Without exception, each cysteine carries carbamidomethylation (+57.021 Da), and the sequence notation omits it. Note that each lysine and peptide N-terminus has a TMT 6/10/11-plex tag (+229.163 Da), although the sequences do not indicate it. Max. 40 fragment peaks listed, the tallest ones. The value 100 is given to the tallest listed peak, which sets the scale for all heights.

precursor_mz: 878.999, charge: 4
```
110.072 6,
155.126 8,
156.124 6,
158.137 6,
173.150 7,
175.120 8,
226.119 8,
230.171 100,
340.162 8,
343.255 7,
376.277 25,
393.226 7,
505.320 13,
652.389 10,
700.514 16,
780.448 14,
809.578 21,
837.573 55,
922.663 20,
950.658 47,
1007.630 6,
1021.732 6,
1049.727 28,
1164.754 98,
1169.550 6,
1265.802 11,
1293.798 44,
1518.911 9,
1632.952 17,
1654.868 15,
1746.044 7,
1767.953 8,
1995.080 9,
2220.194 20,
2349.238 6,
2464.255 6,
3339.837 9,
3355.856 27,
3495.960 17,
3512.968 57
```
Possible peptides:
1) LKHLVDEPQNLIKQNCDQFEK | confident, 99%
Modifications: only the fixed ones; Elemental formula: C145[13C]16H262N36[15N]4O44S; Share of listed intensity explained: 87%; Bonds covered: 16 of 20; Organism: Bos taurus; Stretches of unproven order: P8-Q9, K13-Q14, N15-D17
Annotated peaks:
```
110.072 6 (imm. H),
155.126 8 (unknown),
156.124 6 (unknown),
158.137 6 (unknown),
173.150 7 (unknown),
175.120 8 (unknown),
226.119 8 (int PQ),
230.171 100 (intact tag),
340.162 8 (int PQN),
343.255 7 (b_1),
376.277 25 (y_1),
393.226 7 (unknown),
505.320 13 (y_2),
652.389 10 (y_3),
700.514 16 (b_2),
780.448 14 (y_4),
809.578 21 (a_3),
837.573 55 (b_3),
922.663 20 (a_4),
950.658 47 (b_4),
1007.630 6 (unknown),
1021.732 6 (a_5),
1049.727 28 (b_5),
1164.754 98 (b_6),
1169.550 6 (y_7),
1265.802 11 (a_7),
1293.798 44 (b_7),
1518.911 9 (b_9),
1632.952 17 (b_10),
1654.868 15 (y_9),
1746.044 7 (b_11),
1767.953 8 (y_10),
1995.080 9 (y_12),
2220.194 20 (y_14),
2349.238 6 (y_15),
2464.255 6 (y_16),
3339.837 9 (unknown),
3355.856 27 (unknown),
3495.960 17 (unknown),
3512.968 57 (prec)
```

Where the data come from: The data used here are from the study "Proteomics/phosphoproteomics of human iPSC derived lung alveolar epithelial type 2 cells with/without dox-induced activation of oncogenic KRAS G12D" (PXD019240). Organism(s): Homo sapiens. Experimental condition: strain: iPSC line with NKX2-1 GFP and SFTPC tdTomato reporters; material: iPSC-derived alveolar epithelial type 2 cells; genotype: doxycycline-inducible KRAS G12D in AAVS1; extract: whole proteome; tmt mix: doxycycline vs vehicle. The enzyme used for digestion was trypsin. Acquisition was done on Q Exactive HF-X. Note that fragments of known charge are reported as if singly charged.